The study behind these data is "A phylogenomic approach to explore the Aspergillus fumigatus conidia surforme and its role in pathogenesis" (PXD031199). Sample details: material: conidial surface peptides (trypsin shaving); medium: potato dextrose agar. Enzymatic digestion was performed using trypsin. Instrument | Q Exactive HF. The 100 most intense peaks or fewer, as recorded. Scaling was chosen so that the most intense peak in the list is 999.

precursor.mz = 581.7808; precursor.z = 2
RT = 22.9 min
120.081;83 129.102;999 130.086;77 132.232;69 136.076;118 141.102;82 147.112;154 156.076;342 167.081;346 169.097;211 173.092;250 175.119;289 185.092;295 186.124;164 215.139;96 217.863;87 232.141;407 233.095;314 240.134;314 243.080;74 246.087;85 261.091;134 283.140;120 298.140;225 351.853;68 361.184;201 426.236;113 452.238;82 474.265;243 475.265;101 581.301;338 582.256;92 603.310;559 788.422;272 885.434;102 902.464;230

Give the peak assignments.
175.12 y1, 232.14 y2, 361.18 y3, 474.27 y4, 603.31 y5, 788.42 y7, 902.46 y8, 261.09 b2, 885.43 y8-NH3, 243.08 b2-H2O, 233.10 a2, 475.27 y4 13C

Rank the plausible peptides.
EMNGKEIEGR
Confidence in the match: firm
Alternative assignments: none close

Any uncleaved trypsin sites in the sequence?
Cleavage was missed after K5, for a total of 1.

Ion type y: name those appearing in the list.
y1, y2, y3, y4, y5, y7 and y8.

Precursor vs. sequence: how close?
The calculated m/z comes out at 581.7797, for an error of +1.9 ppm.

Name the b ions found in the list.
b2.